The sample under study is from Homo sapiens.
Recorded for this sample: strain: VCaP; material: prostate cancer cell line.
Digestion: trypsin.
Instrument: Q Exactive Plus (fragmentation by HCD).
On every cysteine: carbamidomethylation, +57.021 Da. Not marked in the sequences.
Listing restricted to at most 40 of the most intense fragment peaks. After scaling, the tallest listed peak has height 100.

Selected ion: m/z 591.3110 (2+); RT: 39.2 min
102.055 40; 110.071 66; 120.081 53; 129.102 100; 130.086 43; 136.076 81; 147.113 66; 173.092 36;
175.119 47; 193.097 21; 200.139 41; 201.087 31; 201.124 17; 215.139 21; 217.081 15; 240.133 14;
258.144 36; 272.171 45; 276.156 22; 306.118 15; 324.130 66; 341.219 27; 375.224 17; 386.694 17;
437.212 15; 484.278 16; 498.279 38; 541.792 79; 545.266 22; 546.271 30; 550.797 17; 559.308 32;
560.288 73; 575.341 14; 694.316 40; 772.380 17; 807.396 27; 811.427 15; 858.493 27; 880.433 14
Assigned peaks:
  102.055 imm. E
  110.071 imm. H
  129.102 y1-H2O
  130.086 y1-NH3
  147.113 y1
  258.144 y2-H2O
  276.156 y2
  306.118 b3-H2O
  324.130 b3
  375.224 y3
  437.212 b4
  484.278 int. IQEI
  498.279 y8^2+
  694.316 b6
  807.396 b7
  858.493 y7
Candidate: DAHIQEIVEK (prob. 0.99)
Precursor mass error: -1.1 ppm
Explained intensity: 45%
Bonds covered: 7 of 9
Protein's organism: Homo sapiens
Stretches of unproven order: D1-A2, Q5-E6